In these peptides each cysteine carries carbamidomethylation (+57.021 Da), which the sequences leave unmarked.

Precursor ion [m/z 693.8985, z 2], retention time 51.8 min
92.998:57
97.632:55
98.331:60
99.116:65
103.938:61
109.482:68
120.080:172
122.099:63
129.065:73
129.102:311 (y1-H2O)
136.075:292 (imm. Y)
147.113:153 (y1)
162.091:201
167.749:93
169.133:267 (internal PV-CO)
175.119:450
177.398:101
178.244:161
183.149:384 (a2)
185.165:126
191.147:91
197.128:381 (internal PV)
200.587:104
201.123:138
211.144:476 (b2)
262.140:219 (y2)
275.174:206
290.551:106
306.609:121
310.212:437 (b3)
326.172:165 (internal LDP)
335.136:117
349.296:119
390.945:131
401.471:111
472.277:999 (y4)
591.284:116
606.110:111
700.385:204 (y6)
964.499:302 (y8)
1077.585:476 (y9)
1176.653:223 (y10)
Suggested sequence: LPVLTYLDPLDK
ID confidence: 0.99
Monoisotopic mass: 1385.7806 Da
Precursor mass error: +1.3 ppm
Explained intensity: 62%
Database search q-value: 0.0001
Source protein: ATP-dependent Clp protease ATP-binding subunit ClpX (clpX, A0A0H5B2X5)
Protein's organism: Prevotella intermedia
Neutral mass: 1385.782 Da

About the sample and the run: The sample was prepared from Prevotella intermedia ATCC 25611 = DSM 20706. Recorded for this sample: strain: ATCC 25611; medium: brain-heart infusion and tryptic soy broth with hemin, vitamin K and cysteine; time: 24 h growth. The sample was digested using trypsin. Mass spectrometer: Orbitrap Fusion Lumos.